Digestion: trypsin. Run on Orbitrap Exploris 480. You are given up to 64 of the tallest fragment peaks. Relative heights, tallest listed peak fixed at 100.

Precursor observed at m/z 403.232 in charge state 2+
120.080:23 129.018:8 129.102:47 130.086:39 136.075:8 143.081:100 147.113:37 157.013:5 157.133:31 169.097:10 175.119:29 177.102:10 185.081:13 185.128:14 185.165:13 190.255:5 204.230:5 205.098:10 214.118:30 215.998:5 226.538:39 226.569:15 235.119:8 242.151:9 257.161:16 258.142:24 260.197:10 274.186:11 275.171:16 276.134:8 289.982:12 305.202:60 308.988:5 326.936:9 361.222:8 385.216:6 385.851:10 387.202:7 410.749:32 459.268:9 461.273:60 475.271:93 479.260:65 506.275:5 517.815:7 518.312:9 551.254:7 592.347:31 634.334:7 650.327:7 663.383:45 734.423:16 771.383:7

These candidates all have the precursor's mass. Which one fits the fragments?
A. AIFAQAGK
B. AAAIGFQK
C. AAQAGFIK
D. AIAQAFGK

Answer: B
Matched b and y ions stand at 4 for A, 8 for B, 5 for C and 3 for D.

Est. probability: 0.99
Fragment assignments:
143.081: b2
479.260: y4
129.102: y1-H2O
663.383: y6
130.086: y1-NH3
147.113: y1
592.347: y5
214.118: b3
258.142: y2-NH3
120.080: immonium F
275.171: y2
257.161: y2-H2O
734.423: y7
242.151: internal-AIG